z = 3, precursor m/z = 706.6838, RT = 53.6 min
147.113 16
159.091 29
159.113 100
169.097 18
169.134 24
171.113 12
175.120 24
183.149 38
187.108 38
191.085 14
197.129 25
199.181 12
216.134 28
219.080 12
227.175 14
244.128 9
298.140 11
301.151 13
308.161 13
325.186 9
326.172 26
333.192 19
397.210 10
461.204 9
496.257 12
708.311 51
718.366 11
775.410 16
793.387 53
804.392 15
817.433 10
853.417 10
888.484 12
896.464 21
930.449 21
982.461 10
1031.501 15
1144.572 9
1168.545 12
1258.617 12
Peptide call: SVNPIDAYNLTHPAEYWK
Reliability: secure, 99%
Molecular formula: C98H140N24O29; Precursor error: +3.7 ppm; Explained intensity: 53%; Bonds covered: 11 of 17; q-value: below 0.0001; Order taken from the database: S1-V2, P4-I5, D6-Y8, P13-E15
Fragment matches: 147.11: y1, 159.09: imm. W, 159.11: a2, 169.10: b2-H2O, 187.11: b2, 298.14: PAE internal, 301.15: b3, 325.19: NPI internal, 326.17: PID internal, 333.19: y2, 397.21: PIDA internal, 461.20: PAEY internal, 496.26: y3, 793.39: y6, 804.39: y13++, 930.45: y7, 1031.50: y8, 1144.57: y9, 1258.62: y10

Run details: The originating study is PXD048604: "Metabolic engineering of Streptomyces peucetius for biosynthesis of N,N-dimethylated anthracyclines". The sample was taken from Streptomyces peucetius subsp. caesius. Digestion enzyme: trypsin. The mass spectrometer used was Q Exactive HF, with HCD as the fragmentation method.